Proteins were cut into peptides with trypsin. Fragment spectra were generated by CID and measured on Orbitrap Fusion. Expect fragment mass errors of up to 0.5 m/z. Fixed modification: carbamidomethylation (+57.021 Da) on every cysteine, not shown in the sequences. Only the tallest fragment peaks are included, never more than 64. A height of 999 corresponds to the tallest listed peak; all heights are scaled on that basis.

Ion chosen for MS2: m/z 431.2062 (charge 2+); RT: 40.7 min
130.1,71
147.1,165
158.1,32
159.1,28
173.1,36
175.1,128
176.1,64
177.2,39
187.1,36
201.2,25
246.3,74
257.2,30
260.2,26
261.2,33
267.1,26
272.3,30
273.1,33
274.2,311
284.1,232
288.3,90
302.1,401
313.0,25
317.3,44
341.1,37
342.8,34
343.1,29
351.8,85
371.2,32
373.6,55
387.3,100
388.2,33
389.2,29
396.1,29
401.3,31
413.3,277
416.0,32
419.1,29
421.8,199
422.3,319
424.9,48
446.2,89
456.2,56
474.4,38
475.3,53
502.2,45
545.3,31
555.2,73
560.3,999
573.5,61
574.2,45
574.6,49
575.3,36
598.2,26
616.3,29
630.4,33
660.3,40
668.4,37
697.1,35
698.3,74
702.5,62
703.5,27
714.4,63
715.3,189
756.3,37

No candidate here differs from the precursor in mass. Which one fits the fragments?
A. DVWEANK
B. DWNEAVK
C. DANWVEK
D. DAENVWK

Final answer: B, DWNEAVK. For the b and y ions, the match counts are 5 for A, 11 for B, 4 for C and 4 for D.

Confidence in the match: 99%
Assignments: 147.1 is y1, 246.3 is y2, 317.3 is y3, 446.2 is y4, 560.3 is y5, 302.1 is b2, 545.3 is b4, 616.3 is b5, 715.3 is b6, 130.1 is y1-NH3, 284.1 is b2-H2O, 598.2 is b5-H2O, 698.3 is b6-NH3, 274.2 is a2, 422.3 is prec-H2O 2+